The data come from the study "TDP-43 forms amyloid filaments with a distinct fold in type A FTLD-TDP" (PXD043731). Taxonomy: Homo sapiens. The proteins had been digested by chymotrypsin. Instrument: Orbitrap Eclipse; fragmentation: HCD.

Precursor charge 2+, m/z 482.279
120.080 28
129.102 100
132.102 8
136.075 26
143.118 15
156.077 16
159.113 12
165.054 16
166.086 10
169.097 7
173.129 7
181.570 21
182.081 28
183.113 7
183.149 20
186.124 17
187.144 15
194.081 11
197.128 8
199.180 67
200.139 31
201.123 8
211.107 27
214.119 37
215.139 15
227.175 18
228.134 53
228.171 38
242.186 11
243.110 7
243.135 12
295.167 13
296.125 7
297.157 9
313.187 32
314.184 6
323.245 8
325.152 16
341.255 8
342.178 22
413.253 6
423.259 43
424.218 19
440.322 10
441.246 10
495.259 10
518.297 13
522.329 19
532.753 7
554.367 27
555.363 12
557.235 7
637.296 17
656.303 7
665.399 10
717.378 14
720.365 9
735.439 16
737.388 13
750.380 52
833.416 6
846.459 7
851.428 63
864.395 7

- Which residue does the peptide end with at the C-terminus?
  Tyrosine, written Y.

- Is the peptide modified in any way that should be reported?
  None.

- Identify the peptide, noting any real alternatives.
  LIEIAKNY
Estimated probability: 0.95

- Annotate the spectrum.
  {"199.180": "a2", "182.081": "y1", "136.075": "immonium Y", "522.329": "b5-H2O", "424.218": "y3", "227.175": "b2", "737.388": "y6", "495.259": "y4", "720.365": "y6-NH3", "296.125": "y2"}
Likely interfering peptide: VQNVVKLY/2 at m/z 481.79, with b2 228.134, y2 295.167, b3 342.178, y3 423.259, b4 441.246, y6 735.439